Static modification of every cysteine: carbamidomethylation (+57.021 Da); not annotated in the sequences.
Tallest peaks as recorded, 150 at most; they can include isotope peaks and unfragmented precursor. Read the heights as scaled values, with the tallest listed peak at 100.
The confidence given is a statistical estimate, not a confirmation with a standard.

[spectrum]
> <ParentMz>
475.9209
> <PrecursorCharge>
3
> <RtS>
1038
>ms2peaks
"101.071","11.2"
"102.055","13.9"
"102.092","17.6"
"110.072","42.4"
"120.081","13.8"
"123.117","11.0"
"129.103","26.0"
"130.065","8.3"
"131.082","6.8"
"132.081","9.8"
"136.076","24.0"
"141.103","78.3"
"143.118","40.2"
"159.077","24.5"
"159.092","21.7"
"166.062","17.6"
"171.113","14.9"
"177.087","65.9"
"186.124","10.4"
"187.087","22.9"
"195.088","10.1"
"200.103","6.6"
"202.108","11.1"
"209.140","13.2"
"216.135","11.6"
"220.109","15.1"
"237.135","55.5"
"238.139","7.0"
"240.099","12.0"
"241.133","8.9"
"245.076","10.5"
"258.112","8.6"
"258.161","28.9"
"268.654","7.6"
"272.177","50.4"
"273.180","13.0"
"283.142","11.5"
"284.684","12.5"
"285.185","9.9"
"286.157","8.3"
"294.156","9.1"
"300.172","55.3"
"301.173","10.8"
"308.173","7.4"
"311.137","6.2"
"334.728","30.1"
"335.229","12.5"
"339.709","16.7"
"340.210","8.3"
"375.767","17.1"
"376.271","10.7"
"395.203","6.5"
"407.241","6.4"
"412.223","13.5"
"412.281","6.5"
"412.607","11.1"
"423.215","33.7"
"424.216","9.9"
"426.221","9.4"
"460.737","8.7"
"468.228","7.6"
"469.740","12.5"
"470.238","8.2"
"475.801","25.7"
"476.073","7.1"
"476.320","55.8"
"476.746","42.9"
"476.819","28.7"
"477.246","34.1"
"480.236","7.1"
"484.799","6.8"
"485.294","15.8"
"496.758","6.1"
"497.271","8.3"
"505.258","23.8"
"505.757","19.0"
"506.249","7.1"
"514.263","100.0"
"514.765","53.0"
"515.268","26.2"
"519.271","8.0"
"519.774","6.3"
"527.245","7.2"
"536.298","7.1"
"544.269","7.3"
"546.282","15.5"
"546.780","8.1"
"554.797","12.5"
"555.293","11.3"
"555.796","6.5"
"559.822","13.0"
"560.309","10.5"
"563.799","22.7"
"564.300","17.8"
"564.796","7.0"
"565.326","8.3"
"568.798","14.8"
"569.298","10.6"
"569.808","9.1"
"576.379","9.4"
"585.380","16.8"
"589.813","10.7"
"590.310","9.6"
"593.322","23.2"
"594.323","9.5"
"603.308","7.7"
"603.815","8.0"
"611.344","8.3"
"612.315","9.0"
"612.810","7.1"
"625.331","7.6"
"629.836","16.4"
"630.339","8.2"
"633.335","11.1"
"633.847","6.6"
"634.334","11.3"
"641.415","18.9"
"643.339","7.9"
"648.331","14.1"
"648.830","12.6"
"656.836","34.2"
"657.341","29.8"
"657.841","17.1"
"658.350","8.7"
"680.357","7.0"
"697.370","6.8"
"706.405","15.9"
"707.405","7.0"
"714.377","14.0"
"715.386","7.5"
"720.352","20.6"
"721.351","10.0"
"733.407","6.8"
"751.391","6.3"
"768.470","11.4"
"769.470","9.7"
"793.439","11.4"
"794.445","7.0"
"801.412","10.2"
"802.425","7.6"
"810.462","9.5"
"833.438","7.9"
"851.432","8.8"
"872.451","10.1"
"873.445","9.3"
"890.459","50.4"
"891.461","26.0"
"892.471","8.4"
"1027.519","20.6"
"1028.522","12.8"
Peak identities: y10 2+ = 514.263; y2 = 177.087; b2 = 300.172; y10 2+ M+1 = 514.765; y9 = 890.459; a2 = 272.177; H immonium = 110.072; y12 2+ = 656.836; int. WVH = 423.215; y12 2+ M+1 = 657.341; y10 2+ M+2 = 515.268; y9 M+1 = 891.461; y2-H2O = 159.077; y10-H2O 2+ = 505.258; b5 = 593.322; y11 2+ = 563.799; W immonium = 159.092; y7 = 720.352; y10 = 1027.519; y10-H2O 2+ M+1 = 505.757; y11 2+ M+1 = 564.300; y12 2+ M+2 = 657.841; b6 = 706.405; E immonium = 102.055; a2 M+1 = 273.180; y10 M+1 = 1028.522; y11-H2O 2+ = 554.797; b7 = 793.439; Q immonium = 101.071; b2 M+1 = 301.173; y9-H2O = 872.451; y7 M+1 = 721.351; int. WVH M+1 = 424.216; b5 M+1 = 594.323; int. VHG = 294.156; y9 M+2 = 892.471; a5 = 565.326; y8 = 833.438; b4 2+ = 268.654; int. HGL = 308.173; int. WVHG = 480.236; b4 = 536.298; b7 M+1 = 794.445; b6 M+1 = 707.405; int. HGLS = 395.203; int. VHGL = 407.241
Possible sequences: {"LWVHGLSKEQASA": 0.99}
Mods: none | Chemical formula: C64H100N18O19 | Precursor error: -0.2 ppm | Matched intensity: 42% | Protein match: Semenogelin-2 (SEMG2, Q02383) | Location: 166-178 | Order taken from the database: K8-A11, S12-A13

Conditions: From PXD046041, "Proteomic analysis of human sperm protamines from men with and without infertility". Species: Homo sapiens. Hypotonic sperm lysis, reduction/alkylation, HCl acid extraction and TCA precipitation of protamines; SDS-PAGE protamine 1/2 bands digested with trypsin, chymotrypsin or elastase; nanoLC C18 30 min gradient, Orbitrap Fusion Lumos data-dependent MS/MS. Digestion: trypsin. The peptides were measured on Orbitrap Fusion Lumos.